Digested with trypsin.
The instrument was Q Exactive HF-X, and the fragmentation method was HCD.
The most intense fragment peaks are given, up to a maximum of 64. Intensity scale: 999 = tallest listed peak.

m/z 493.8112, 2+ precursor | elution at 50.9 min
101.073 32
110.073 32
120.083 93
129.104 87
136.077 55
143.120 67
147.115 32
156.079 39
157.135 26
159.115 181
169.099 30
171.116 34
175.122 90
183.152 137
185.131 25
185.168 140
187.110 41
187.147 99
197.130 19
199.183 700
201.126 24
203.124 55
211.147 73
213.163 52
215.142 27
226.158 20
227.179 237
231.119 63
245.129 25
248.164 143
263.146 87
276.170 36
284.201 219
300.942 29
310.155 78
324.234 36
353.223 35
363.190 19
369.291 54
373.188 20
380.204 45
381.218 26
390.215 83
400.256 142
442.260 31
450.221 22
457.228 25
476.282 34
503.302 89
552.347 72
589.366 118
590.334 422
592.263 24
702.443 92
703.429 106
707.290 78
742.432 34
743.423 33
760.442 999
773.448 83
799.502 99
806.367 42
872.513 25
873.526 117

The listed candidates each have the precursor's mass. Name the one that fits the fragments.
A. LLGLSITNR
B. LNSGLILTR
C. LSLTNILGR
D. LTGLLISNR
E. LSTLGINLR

Candidate A.

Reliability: very strong, 99%
Peak annotations: 143.120 = LG-CO internal, 171.116 = LG internal, 175.122 = y1+, 187.147 = IT-CO internal, 197.130 = IT-H2O internal, 199.183 = a2+, 201.126 = LS internal, 215.142 = IT internal, 227.179 = b2+, 284.201 = b3+, 373.188 = y3-NH3+, 390.215 = y3+, 503.302 = y4+, 590.334 = y5+, 742.432 = y7-H2O+, 760.442 = y7+, 873.526 = y8+